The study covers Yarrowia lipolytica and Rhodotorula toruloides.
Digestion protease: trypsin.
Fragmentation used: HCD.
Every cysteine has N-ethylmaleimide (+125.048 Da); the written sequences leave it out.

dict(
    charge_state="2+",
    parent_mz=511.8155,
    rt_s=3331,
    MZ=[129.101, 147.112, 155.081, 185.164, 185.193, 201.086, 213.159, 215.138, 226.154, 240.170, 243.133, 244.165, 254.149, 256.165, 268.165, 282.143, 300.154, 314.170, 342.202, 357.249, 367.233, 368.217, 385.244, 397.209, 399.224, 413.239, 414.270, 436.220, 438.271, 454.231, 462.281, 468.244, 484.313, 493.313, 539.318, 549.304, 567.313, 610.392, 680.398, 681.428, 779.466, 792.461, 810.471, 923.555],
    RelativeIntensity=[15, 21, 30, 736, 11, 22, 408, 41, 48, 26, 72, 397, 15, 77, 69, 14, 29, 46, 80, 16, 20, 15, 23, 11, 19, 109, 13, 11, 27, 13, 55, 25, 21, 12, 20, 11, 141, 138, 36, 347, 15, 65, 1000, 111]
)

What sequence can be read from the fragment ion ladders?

A precursor at m/z 511.8155 with charge 2+ means a neutral mass of 1021.616 Da.

y ladder as read from the C-terminus, with water plus a proton (19.018) as the base:
y1 147.112: +128.094 = K
y2 244.165: +97.053 = P
y3 357.249: +113.084 = L/I
y4 414.270: +57.021 = G
y6 610.392: +196.122 = a gap (could be P + V, in either order)
y7 681.428: +71.036 = A
y8 810.471: +129.043 = E
y9 923.555: +113.084 = L/I
From: last y ion; to: whole peptide (MH+); difference: 99.07 = V

b ions, from the N-terminus, starting at a proton (1.007):
b2 213.159: +212.152 = a gap (could be L/I + V, in either order)
b3 342.202: +129.043 = E
b4 413.239: +71.037 = A
b(n) 779.466: +366.227 = a stretch that the mass alone does not identify
MH+ - H2O - last b ion: 225.15 = a gap (could be K + P, in either order)

Together the steps give VLEA[196.122]GLPK, with each open stretch written as its mass. L is written for L/I.

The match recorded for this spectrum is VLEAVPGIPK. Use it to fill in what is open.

VP accounts for the 196.122 gap (calc. 196.121).
The peptide's calculated mass is 1021.617 Da.

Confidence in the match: almost certain
Labelled peaks:
y8	810.471
a2	185.164
b2	213.159
y2	244.165
y7	681.428
y6	610.392
y9	923.555
b4	413.239
b3	342.202
y5²⁺	256.165
LE internal	243.133
AVP internal	268.165
y8-H2O	792.461
y9²⁺	462.281
y2-H2O	226.154
LEA internal	314.170
LE-CO internal	215.138
PG internal	155.081
EAV internal	300.154
a4	385.244
EA internal	201.086
y1	147.112
VPGI internal	367.233
y3	357.249
VPG internal	254.149
b8	779.466
y1-H2O	129.101
EAV-H2O internal	282.143
y4	414.270
EAVP internal	397.209